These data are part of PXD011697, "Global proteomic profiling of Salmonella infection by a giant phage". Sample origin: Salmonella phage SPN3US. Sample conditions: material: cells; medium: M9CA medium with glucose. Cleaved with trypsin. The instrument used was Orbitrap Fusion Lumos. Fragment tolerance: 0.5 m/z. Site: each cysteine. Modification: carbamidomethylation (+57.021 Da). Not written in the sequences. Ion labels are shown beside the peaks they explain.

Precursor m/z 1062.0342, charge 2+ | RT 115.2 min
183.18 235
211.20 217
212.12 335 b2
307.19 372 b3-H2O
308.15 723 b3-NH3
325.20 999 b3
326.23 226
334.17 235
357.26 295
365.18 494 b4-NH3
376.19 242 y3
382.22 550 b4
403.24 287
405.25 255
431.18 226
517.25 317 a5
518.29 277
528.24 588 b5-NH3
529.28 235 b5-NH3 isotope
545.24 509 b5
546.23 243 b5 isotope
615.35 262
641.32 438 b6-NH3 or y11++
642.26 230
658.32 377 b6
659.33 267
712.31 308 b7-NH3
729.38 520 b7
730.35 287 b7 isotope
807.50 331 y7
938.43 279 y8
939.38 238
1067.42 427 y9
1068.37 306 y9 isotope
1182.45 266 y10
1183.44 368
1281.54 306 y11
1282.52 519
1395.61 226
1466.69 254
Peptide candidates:
* NPIGYLAIVDEMGNFINSR - secure, 99%
Chemical formula: C94H147N25O29S; Theoretical neutral mass: 2122.0517 Da; Error: +1.0 ppm; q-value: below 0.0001; Taxon: Salmonella phage; Stretches of unproven order: N1-P2, G13-I16, N17-R19